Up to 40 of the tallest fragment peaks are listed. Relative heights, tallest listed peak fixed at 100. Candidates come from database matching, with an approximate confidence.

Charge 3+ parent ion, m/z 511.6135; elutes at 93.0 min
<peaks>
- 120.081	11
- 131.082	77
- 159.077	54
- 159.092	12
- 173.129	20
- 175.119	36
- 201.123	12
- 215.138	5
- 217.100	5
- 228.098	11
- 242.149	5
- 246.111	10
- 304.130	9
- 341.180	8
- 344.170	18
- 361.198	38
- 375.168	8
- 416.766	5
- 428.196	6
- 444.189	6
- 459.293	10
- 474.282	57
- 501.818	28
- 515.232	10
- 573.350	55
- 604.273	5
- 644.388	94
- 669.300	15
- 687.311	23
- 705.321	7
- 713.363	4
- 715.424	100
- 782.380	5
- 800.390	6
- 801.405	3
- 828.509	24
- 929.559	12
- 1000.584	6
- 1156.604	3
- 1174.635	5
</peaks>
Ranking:
* SASLCAATLAAVLWR - 0.99
Mods: none; Calculated monoisotopic mass: 1531.8181 Da; Error: +0.4 ppm; Backbone bonds with an ion: 12 of 14; Source protein: Hexokinase-2 (Hk2, O08528); Location: 382-396; Organism: Mus musculus; Stretches of unproven order: S1-A2, C5-A6
Annotation:
- y1, 175.119
- y2, 361.198
- y3, 474.282
- y4, 573.350
- y5, 644.388
- y6, 715.424
- y7, 828.509
- y8, 929.559
- y9, 1000.584
- y11, 1174.635
- b2, 159.077
- b3, 246.111
- b7, 604.273
- b8, 705.321
- y2-NH3, 344.170
- b3-H2O, 228.098
- b4-H2O, 341.180
- b5-H2O, 444.189
- b6-H2O, 515.232
- b8-H2O, 687.311
- b9-H2O, 800.390
- a2, 131.082
- internal-SL-CO, 173.129
- internal-SL, 201.123
- internal-TL, 215.138
- internal-LC, 217.100
- internal-AAV, 242.149
- internal-SLC, 304.130
- internal-ASLC, 375.168
- immonium W, 159.092

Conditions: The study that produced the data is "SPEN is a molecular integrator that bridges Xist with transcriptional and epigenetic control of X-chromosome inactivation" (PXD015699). Sample source (organism): Mus musculus. Recorded for this sample: material: nuclear extract; extract: GFP-trap immunoprecipitate. The proteins were cleaved with trypsin. MS instrument: Q Exactive HF-X | fragmentation: HCD.